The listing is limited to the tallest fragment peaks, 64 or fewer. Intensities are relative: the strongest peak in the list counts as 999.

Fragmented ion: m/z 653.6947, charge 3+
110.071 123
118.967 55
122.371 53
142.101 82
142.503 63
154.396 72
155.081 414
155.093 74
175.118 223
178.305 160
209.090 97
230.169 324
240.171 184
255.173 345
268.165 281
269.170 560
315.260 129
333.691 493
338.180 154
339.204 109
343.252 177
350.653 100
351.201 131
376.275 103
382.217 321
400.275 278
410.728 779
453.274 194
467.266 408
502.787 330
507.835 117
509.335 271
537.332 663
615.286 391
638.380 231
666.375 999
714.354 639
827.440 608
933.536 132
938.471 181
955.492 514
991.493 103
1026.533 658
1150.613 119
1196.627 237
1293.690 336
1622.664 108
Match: (tmt)-LGHEPGLAQLVNYYR [0.99]
Monoisotopic mass: 1958.0577 Da
Intensity explained: 84%
Bonds covered: 13 of 14
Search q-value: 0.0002
Observed mass: 1958.062 Da
Residues whose order the peaks leave open: N12-Y13
Ions assigned:
110.071,immonium H
155.081,PG internal
175.118,y1
230.169,tag ion
268.165,PGL internal
269.170,b3++
315.260,a1
333.691,b4++
338.180,y2
339.204,PGLA internal
343.252,b1
382.217,b5++
400.275,b2
410.728,b6++
467.266,b7++
502.787,b8++
509.335,a3
537.332,b3
615.286,y4
638.380,a4
666.375,b4
714.354,y5
827.440,y6
933.536,b7
938.471,y7-NH3
955.492,y7
1026.533,y8
1196.627,y10
1293.690,y11

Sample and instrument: Organisms in this study: Homo sapiens and Mus musculus. Recorded for this sample: method: TMT isobaric labelling, high pH reversed-phase fractionation, nanoLC-MS/MS DDA; fraction: fraction 3. The protein sample was treated with trypsin for digestion. Precursors were fragmented using HCD.